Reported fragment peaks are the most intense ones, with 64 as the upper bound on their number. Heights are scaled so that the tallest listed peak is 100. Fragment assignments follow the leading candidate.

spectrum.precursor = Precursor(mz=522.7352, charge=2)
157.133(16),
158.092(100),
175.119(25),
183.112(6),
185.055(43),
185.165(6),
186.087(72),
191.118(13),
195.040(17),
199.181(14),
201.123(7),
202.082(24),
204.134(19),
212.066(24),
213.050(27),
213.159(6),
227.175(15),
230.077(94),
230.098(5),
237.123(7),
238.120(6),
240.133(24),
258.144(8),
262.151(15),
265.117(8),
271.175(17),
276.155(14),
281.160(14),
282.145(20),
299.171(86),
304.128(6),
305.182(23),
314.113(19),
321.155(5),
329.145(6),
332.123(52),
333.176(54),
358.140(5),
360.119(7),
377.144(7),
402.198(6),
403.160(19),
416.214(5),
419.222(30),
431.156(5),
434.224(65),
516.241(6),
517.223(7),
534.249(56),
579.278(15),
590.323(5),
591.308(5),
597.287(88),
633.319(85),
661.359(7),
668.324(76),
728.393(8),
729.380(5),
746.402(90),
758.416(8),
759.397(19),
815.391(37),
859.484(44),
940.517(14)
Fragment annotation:
  276.155 y2
  333.176 y3
  434.224 y4
  597.287 y5
  668.324 y6
  815.391 y7
  230.077 b2
  377.144 b3
  258.144 y2-18
  416.214 y4-18
  579.278 y5-18
  212.066 b2-18
  213.050 b2-17
  360.119 b3-17
  431.156 b4-17
  202.082 a2
Peptide matches:
#1 DNFAYTGEK - almost certain
Modified residues: none
Chemical formula: C46H65N11O17
Calculated mass: 1043.4560 Da
Precursor error: -0.1 ppm
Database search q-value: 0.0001
Protein: Fimbrial assembly protein PilQ (pilQ, P34750)
Taxon: Pseudomonas aeruginosa
Residues the ladder does not order: D1-N2, E8-K9
Probably mixed in: NALLVDNTGK/2 at m/z 522.79, with b2 186.087, y2 204.134, b3 299.171, y3 305.182, y4 419.222, y5 534.249, y6 633.319, y7 746.402, y8 859.484

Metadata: Origin (species): Pseudomonas aeruginosa PAO1. Digestion of the proteins employed trypsin. Data acquired on Q Exactive.